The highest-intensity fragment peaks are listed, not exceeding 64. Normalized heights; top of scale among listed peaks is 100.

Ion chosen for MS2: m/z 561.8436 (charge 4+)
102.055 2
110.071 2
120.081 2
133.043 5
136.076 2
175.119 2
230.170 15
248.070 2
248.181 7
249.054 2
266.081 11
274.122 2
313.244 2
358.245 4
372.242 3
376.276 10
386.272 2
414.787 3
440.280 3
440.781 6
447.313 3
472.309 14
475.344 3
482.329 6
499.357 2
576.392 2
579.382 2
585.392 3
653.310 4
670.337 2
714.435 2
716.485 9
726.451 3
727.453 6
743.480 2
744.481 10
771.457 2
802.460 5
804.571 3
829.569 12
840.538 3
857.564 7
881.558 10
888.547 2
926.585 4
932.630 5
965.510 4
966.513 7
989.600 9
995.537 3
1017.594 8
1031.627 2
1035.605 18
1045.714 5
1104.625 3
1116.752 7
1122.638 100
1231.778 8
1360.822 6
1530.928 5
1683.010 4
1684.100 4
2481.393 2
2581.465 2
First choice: NK(tmt)LEGLEDALQK(tmt)AK(tmt) - 99%
Calculated mass: 2243.3458 Da
Precursor mass error: -0.2 ppm
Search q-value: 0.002
Observed mass: 2243.345 Da
Residues the ladder does not order: N1-K2
Fragment matches: 102.055 (E immonium), 230.170 (cleaved tag), 376.276 (y1), 447.313 (y2), 472.309 (b2), 585.392 (b3), 714.435 (b4), 771.457 (b5), 804.571 (y3), 932.630 (y4), 1045.714 (y5), 1116.752 (y6), 1231.778 (y7), 1360.822 (y8), 1530.928 (y10)

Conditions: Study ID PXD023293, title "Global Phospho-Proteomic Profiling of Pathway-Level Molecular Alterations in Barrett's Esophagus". Organism of origin: Homo sapiens. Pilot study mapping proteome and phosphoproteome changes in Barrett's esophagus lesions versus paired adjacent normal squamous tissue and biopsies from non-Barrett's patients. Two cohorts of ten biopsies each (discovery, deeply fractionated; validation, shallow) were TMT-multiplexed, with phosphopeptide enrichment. Conditions of this sample: material: esophageal biopsy; multiplexed: Barrett's esophagus, paired adjacent normal and non-Barrett's control biopsies. The proteins were cleaved with trypsin. Spectrometer: Q Exactive HF-X. The peak lists were processed by MaxQuant, which moves fragments of known charge to their 1+ m/z.